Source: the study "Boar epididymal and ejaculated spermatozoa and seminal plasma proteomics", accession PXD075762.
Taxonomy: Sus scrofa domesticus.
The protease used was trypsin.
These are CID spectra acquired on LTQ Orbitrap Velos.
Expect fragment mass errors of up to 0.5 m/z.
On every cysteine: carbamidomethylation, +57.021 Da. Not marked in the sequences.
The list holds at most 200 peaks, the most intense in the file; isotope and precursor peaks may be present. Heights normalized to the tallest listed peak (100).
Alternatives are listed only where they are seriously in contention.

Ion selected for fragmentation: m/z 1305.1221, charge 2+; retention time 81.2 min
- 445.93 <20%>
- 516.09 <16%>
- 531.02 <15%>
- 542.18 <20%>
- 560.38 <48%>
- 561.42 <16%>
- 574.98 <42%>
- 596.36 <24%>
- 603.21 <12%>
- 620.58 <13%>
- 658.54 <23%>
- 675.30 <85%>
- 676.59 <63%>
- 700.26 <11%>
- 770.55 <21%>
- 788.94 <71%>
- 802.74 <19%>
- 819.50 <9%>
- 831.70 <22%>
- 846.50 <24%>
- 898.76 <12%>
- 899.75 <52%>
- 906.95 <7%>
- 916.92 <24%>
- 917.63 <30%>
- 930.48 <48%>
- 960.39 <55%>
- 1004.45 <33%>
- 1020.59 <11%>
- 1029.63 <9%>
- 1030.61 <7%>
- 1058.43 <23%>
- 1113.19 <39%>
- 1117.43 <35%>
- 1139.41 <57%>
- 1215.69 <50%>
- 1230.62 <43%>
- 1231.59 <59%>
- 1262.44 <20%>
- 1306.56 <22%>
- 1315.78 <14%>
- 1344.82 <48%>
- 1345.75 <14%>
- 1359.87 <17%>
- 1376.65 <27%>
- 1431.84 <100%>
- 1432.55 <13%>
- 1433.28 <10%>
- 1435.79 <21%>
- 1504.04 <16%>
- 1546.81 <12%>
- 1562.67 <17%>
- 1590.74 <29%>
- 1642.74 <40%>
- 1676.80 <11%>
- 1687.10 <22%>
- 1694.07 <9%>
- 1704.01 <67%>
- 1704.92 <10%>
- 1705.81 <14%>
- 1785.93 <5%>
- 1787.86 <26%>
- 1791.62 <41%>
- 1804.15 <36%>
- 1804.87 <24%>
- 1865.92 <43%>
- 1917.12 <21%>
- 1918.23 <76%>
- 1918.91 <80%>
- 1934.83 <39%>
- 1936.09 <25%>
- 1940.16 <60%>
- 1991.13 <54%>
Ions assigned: y5 = 560.38 | y6 +D = 675.30 | y9 +LQI = 1029.63 | y10 +W = 1215.69 | y11 +E = 1344.82 | y12 +S = 1431.84 | y15 +NSA = 1704.01 | y17 +QS = 1918.91 | y17(2+) = 960.39 | y20(2+) +WTA = 1139.41 | y22(2+) +NA = 1231.59 | b7 = 819.50 | b9 +SN = 1020.59 | b17 = 1934.83 | y7-H2O = 770.55 | b5-NH3 = 603.21 | b13-H2O = 1376.65 | b14-H2O = 1562.67 | b15-NH3 = 1676.80 | b16-NH3 = 1804.87 | y5 iso1 = 561.42 | y9 iso1 = 1030.61 | y11 iso1 = 1345.75 | y15 iso1 = 1704.92
Plausible peptides:
  FNAWTAQSNSASEWLQIDLGSQR, 99%
PTMs: none | Elemental formula: C114H169N33O38 | Precursor mass error: -0.4 ppm | Bond coverage: 12 of 22 | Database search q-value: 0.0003 | Order taken from the database: N2-A3, W4-A6, S10-A11, L15-I17, L19-R23